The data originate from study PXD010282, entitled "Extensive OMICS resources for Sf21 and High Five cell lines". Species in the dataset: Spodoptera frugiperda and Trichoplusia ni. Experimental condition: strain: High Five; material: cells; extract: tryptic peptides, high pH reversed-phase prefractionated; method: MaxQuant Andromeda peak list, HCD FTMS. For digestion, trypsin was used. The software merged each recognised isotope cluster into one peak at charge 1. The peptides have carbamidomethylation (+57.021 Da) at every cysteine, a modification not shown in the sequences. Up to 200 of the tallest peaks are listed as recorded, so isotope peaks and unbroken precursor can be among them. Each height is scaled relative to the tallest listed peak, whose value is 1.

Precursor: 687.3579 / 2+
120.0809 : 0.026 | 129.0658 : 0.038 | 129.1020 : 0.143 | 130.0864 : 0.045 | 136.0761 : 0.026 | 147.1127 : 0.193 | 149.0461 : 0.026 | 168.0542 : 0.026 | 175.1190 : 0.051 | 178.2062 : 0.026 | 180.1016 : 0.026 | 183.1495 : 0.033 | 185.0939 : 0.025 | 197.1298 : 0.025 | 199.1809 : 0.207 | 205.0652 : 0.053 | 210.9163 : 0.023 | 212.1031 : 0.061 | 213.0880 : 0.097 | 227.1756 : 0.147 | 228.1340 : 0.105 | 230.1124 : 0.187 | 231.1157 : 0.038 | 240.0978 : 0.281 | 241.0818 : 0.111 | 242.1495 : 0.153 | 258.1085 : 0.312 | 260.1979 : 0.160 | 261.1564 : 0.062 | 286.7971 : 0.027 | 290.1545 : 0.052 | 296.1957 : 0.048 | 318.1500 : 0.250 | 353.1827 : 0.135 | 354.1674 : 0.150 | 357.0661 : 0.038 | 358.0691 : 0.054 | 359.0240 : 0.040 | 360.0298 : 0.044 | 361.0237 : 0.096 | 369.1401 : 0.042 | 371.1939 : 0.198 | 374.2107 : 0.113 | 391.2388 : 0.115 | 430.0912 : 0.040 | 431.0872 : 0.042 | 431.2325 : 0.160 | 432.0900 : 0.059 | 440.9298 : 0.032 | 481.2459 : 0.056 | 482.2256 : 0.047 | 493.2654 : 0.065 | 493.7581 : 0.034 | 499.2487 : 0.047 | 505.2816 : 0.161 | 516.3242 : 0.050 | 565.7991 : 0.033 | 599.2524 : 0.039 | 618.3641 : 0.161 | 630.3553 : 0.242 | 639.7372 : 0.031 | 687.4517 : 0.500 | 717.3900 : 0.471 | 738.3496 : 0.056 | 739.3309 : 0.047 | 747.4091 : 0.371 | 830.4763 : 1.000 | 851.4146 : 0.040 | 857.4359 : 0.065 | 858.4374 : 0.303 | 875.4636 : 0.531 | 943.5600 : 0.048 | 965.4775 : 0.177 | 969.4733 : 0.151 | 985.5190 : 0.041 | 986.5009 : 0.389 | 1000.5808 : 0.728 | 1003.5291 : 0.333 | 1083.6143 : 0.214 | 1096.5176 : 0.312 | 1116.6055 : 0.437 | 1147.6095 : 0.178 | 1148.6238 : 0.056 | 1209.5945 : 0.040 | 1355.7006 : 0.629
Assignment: QELQQELNMLK 0.99
PTMs: none
Elemental formula: C58H100N16O20S
Precursor error: -0.6 ppm
Matched intensity: 49%
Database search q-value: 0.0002
Species: Trichoplusia ni
Measured neutral mass: 1372.701 Da
Residues whose order the peaks leave open: Q1-E2
Peak identities: 147.11 [y1] | 260.20 [y2] | 391.24 [y3] | 505.28 [y4] | 618.36 [y5] | 747.41 [y6] | 374.21 [y6++] | 875.46 [y7] | 1003.53 [y8] | 1116.61 [y9] | 258.11 [b2] | 371.19 [b3] | 499.25 [b4] | 129.10 [y1-H2O] | 130.09 [y1-NH3] | 858.44 [y7-NH3] | 985.52 [y8-H2O] | 986.50 [y8-NH3] | 493.27 [y8-H2O++] | 493.76 [y8-NH3++] | 240.10 [b2-H2O] | 241.08 [b2-NH3] | 353.18 [b3-H2O] | 354.17 [b3-NH3] | 481.25 [b4-H2O] | 482.23 [b4-NH3] | 738.35 [b6-H2O] | 739.33 [b6-NH3] | 851.41 [b7-H2O] | 965.48 [b8-H2O] | 1096.52 [b9-H2O] | 1209.59 [b10-H2O] | 230.11 [a2] | 228.13 [LN internal] | 242.15 [LQ internal] | 231.12 [a2 M+1]